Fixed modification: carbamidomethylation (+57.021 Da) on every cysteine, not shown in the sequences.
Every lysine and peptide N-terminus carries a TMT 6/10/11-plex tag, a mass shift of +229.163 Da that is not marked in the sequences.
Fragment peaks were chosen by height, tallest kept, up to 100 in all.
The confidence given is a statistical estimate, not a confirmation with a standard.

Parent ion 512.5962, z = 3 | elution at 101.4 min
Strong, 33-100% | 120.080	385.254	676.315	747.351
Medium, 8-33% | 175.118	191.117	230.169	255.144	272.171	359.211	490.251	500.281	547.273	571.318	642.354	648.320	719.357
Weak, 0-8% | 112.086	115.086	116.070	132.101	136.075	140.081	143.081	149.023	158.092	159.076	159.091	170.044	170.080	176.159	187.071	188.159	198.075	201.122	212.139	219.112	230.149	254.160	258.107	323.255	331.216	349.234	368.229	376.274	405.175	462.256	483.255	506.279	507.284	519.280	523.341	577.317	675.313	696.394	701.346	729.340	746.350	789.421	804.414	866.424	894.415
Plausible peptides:
* EMGEAFAADIPR (99%)
Mass error: +1.0 ppm
Matched intensity: 90%
Bonds covered: 11 of 11
Organism: Homo sapiens
Precursor neutral mass: 1534.767 Da
Stretches of unproven order: none
Identified fragments:
112.086: R-NH3 immonium
115.086: AA-CO internal
120.080: F immonium
143.081: AA internal
158.092: y1-NH3
159.076: GE-CO internal
175.118: y1
187.071: GE internal
191.117: AF-CO internal
219.112: AF internal
230.169: tag ion
254.160: y2-H2O
255.144: y2-NH3
258.107: GEA internal
272.171: y2
331.216: a1
359.211: b1
368.229: y3-NH3
385.254: y3
405.175: GEAF internal
462.256: a2
483.255: y4-NH3
490.251: b2
500.281: y4
519.280: a3
547.273: b3
571.318: y5
642.354: y6
648.320: a4
676.315: b4
719.357: a5
729.340: b5-H2O
747.351: b5
789.421: y7
866.424: a6
894.415: b6

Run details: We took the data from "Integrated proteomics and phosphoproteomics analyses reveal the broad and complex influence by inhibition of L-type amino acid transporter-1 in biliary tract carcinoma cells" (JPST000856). The sample material stems from Homo sapiens. The proteins underwent trypsin digestion. Recorded on Q Exactive.